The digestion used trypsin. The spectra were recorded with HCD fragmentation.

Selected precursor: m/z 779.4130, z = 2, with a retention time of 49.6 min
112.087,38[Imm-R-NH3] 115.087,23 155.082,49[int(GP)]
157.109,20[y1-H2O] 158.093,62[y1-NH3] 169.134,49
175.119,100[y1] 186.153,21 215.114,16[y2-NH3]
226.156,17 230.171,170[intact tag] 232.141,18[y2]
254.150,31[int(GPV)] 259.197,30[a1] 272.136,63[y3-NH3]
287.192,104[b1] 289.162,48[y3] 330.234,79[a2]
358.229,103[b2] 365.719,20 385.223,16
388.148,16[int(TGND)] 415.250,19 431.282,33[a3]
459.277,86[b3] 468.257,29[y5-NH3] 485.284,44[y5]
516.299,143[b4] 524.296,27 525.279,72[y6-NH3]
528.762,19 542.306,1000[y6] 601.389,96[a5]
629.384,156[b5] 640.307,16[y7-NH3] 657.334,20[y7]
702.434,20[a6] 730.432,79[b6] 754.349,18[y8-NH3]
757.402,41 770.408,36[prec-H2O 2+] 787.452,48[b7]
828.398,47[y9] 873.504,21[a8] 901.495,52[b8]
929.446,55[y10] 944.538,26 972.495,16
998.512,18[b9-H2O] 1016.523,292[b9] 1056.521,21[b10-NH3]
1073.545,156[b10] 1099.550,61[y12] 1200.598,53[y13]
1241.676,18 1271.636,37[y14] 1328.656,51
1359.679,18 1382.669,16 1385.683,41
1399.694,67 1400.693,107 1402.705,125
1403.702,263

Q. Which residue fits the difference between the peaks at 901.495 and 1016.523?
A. The gap is 115.028, which matches aspartate (D), residue mass 115.027.

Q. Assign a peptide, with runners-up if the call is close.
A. [TMT6plex]-GATGLTGNDGPVGGR [high]